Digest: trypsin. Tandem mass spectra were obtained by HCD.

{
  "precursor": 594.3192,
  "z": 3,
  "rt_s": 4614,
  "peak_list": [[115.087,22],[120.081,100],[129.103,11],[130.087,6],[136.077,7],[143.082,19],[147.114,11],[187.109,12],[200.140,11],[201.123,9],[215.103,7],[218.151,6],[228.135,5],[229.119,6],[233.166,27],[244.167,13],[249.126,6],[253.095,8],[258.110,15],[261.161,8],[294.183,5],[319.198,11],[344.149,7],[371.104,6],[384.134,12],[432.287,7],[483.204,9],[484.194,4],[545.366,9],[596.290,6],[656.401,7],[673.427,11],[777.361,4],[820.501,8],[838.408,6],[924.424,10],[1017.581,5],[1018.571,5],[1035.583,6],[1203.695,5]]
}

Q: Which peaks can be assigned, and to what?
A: 147.114 is y1, 218.151 is y2, 319.198 is y3, 432.287 is y4, 545.366 is y5, 673.427 is y6, 820.501 is y7, 1035.583 is y9, 143.082 is b2, 258.110 is b3, 129.103 is y1-H2O, 130.087 is y1-NH3, 200.140 is y2-H2O, 201.123 is y2-NH3, 656.401 is y6-NH3, 1017.581 is y9-H2O, 1018.571 is y9-NH3, 115.087 is a2, 187.109 is int(DV-CO), 215.103 is int(DV), 228.135 is int(LN), 229.119 is int(VE), 233.166 is int(FL-CO), 249.126 is int(TF), 261.161 is int(FL), 344.149 is int(DVE), 120.081 is imm(F)

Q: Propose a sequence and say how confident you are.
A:
1. AADVEFLNTFQLLTAK 99%